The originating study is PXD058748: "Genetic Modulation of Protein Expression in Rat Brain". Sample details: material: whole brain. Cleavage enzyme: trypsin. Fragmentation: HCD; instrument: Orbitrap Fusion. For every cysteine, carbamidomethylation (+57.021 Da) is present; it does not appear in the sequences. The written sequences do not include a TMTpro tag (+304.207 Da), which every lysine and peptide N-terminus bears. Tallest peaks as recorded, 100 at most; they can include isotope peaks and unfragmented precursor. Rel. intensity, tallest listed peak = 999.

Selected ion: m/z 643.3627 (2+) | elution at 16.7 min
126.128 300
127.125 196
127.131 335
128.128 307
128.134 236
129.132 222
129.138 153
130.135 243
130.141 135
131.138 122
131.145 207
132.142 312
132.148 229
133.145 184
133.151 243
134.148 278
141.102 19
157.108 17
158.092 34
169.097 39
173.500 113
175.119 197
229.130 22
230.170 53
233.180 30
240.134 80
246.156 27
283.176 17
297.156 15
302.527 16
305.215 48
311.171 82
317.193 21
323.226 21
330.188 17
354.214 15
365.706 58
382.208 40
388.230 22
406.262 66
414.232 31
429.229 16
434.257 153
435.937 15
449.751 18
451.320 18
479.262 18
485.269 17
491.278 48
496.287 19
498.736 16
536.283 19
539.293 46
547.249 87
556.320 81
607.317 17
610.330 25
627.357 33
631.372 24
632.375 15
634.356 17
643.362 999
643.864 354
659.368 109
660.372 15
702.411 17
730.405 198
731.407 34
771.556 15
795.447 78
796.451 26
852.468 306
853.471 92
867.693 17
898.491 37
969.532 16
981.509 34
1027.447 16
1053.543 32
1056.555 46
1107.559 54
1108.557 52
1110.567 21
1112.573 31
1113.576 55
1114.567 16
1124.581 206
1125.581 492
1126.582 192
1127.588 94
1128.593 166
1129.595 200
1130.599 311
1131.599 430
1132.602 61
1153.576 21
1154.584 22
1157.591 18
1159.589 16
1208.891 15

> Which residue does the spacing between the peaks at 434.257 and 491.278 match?
Between the peaks lies a gap of 57.021, matching glycine (G), for which the residue mass is 57.021.

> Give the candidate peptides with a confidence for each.
EGPAAPAAAAR
Assignment confidence: 0.99
Other contenders: none close

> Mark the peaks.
[(126.13, "tag reporter"), (127.13, "tag reporter"), (127.13, "tag reporter"), (128.13, "tag reporter"), (128.13, "tag reporter"), (129.13, "tag reporter"), (129.14, "tag reporter"), (130.14, "tag reporter"), (130.14, "tag reporter"), (131.14, "tag reporter"), (131.15, "tag reporter"), (132.14, "tag reporter"), (132.15, "tag reporter"), (133.15, "tag reporter"), (133.15, "tag reporter"), (134.15, "tag reporter"), (157.11, "y1-H2O"), (158.09, "y1-NH3"), (175.12, "y1"), (229.13, "y2-NH3"), (240.13, "int(PAA)"), (246.16, "y2"), (297.16, "int(GPAA)"), (305.22, "intact tag"), (311.17, "int(AAPA)"), (317.19, "y3"), (382.21, "int(PAAAA)"), (388.23, "y4"), (406.26, "a1"), (434.26, "b1"), (479.26, "int(PAAPAA)"), (491.28, "b2"), (539.29, "y6-NH3"), (556.32, "y6"), (610.33, "y7-NH3"), (627.36, "y7"), (631.37, "a4"), (632.38, "a4 M+1"), (634.36, "parent-H2O++"), (643.36, "parent++"), (643.86, "parent++ M+1"), (659.37, "b4"), (660.37, "b4 M+1"), (702.41, "a5"), (730.41, "b5"), (731.41, "b5 M+1"), (795.45, "y9"), (796.45, "y9 M+1"), (852.47, "y10"), (853.47, "y10 M+1"), (898.49, "b7"), (969.53, "b8")]

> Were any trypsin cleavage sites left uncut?
No missed sites.